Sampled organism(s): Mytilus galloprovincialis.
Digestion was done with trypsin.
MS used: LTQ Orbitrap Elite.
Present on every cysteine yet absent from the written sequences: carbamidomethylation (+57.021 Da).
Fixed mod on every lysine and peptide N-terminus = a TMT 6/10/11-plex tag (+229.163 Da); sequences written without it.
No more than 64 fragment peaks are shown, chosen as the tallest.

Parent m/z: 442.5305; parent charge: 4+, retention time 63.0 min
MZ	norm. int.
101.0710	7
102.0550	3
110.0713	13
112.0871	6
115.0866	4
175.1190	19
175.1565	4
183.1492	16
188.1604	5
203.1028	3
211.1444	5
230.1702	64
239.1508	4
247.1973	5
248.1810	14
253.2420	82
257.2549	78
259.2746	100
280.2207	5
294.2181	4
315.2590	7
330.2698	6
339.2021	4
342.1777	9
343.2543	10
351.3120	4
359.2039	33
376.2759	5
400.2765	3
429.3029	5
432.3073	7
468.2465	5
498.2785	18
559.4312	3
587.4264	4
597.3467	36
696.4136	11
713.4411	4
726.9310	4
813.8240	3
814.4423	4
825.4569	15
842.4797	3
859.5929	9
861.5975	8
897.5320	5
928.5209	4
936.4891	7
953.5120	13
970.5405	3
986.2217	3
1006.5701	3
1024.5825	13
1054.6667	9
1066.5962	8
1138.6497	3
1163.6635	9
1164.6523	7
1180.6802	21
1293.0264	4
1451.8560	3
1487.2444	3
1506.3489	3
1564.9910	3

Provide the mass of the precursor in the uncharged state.
1766.093 Da, the result of (m/z minus 1.00728) times 4.

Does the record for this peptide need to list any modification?
Modifications to report: none.

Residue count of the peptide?
Residues: 11.

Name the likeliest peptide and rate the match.
KPLQEVVRPSR (99%)

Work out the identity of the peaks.
mz,ion
101.0710,imm. Q
102.0550,imm. E
112.0871,imm. R-NH3
175.1190,y1
230.1702,tag ion
294.2181,b1²⁺
339.2021,internal PLQ
342.1777,y3-NH3
359.2039,y3
468.2465,internal PLQE
498.2785,y4-NH3
559.4312,a1
587.4264,b1
597.3467,y5-NH3
696.4136,y6-NH3
713.4411,y6
825.4569,y7-NH3
842.4797,y7
953.5120,y8-NH3
970.5405,y8
1054.6667,b5
1066.5962,y9-NH3
1163.6635,y10-NH3
1180.6802,y10

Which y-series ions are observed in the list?
y1, y3, y6, y7, y8 and y10.

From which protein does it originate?
Uncharacterized protein (MGAL_10B048345, A0A8B6EE40), residues 525 to 535.